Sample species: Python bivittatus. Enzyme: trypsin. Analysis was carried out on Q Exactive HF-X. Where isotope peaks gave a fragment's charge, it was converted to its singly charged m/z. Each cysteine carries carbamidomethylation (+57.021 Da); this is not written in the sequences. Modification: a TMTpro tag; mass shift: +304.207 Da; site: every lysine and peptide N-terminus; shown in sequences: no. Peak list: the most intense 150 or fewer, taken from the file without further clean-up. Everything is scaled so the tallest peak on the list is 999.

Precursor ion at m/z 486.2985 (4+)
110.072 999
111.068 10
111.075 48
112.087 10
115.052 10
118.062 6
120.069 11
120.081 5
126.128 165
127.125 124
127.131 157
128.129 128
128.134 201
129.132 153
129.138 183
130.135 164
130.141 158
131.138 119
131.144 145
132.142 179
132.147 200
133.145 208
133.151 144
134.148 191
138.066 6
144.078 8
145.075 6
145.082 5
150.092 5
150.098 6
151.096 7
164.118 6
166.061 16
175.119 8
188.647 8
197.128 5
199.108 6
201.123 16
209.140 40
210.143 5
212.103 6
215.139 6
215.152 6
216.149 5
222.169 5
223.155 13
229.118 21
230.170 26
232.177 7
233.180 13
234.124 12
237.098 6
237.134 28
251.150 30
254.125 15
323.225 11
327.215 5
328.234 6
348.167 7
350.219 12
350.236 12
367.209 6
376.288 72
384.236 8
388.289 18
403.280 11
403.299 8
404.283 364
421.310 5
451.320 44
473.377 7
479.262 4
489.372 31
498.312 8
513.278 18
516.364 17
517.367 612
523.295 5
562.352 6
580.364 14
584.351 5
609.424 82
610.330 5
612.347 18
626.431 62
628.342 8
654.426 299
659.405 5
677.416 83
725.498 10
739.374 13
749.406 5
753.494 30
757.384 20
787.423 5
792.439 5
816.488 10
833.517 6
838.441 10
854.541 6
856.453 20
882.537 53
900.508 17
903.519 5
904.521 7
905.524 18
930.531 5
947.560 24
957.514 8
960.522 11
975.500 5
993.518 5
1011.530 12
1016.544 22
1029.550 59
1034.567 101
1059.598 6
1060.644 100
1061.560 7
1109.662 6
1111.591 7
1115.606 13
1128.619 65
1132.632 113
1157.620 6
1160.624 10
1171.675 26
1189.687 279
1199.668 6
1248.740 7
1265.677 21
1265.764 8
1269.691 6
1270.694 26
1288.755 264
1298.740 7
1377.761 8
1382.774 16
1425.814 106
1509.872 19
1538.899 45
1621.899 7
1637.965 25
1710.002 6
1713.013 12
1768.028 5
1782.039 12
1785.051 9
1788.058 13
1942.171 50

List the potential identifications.
- VLHVELNRPEK (99%)

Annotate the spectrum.
110.072: imm(H)
111.075: imm(H) M+1
112.087: imm(R-NH3)
126.128: tag reporter
127.125: tag reporter
127.131: tag reporter
128.129: tag reporter
128.134: tag reporter
129.132: tag reporter
129.138: tag reporter
130.135: tag reporter
130.141: tag reporter
131.138: tag reporter
131.144: tag reporter
132.142: tag reporter
132.147: tag reporter
133.145: tag reporter
133.151: tag reporter
134.148: tag reporter
201.123: internal VE-CO
209.140: internal HV-CO
210.143: internal HV-CO M+1
223.155: internal LH-CO
229.118: internal VE
237.134: internal HV
251.150: internal LH
350.219: internal LHV
376.288: a1
384.236: internal LNR
404.283: b1
451.320: y1
479.262: internal LHVE
489.372: a2
498.312: b6(2+)
513.278: internal ELNR
517.367: b2
562.352: y2-H2O
580.364: y2
626.431: a3
654.426: b3
659.405: y3-H2O
677.416: y3
725.498: a4
753.494: b4
816.488: y4-NH3
833.517: y4
854.541: a5
882.537: b5
930.531: y5-NH3
947.560: y5
1060.644: y6
1109.662: b7
1171.675: y7-H2O
1189.687: y7
1248.740: b8-NH3
1265.764: b8
1288.755: y8
1425.814: y9
1538.899: y10
1942.171: prec

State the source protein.
Delta(3,5)-Delta(2,4)-dienoyl-CoA isomerase, mitochondrial (ECH1, A0A9F5J3F1), residues 33 to 43.

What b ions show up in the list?
b1, b2, b3, b4, b5, b6, b7 and b8.

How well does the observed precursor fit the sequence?
Computed m/z 486.2987, giving -0.4 ppm error.